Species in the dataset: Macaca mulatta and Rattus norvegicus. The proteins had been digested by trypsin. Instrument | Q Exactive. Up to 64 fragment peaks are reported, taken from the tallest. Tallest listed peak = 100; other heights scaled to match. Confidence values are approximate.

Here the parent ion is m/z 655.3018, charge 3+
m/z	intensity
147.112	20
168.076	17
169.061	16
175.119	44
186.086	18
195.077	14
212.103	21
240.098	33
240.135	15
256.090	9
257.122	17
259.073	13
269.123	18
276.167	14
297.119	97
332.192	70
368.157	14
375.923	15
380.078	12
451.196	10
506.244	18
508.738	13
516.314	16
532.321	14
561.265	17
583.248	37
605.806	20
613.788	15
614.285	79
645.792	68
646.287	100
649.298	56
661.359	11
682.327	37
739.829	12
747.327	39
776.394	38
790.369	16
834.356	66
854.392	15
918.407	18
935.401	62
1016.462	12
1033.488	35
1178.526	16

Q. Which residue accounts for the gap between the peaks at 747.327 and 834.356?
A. The separation is 87.029, consistent with serine (S) at residue mass 87.032.

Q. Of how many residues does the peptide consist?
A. The peptide is 20 residues long.

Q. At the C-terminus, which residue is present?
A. K, that is, lysine.

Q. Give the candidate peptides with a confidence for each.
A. QGAGATN(deam)GKDKTSGENDGQK 0.98

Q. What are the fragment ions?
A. 147.112 is y1; 168.076 is b2-H2O; 169.061 is b2-NH3; 186.086 is b2; 240.098 is b3-NH3; 257.122 is b3; 297.119 is b4-NH3; 332.192 is y3; 368.157 is b5-NH3; 451.196 is b10(2+); 506.244 is b11-H2O(2+); 561.265 is y5; 583.248 is b7-H2O; 649.298 is parent-H2O(3+); 682.327 is y13(2+); 739.829 is y14(2+); 747.327 is y7; 790.369 is y15(2+); 834.356 is y8; 854.392 is y17(2+); 918.407 is y19(2+); 935.401 is y9; 1178.526 is y11

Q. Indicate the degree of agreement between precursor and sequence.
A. The mass error is -2.2 ppm, as the calculated m/z is 655.3032.

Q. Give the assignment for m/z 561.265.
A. At m/z 561.265: y5, corresponding to the last 5 residues (NDGQK), charge 1+.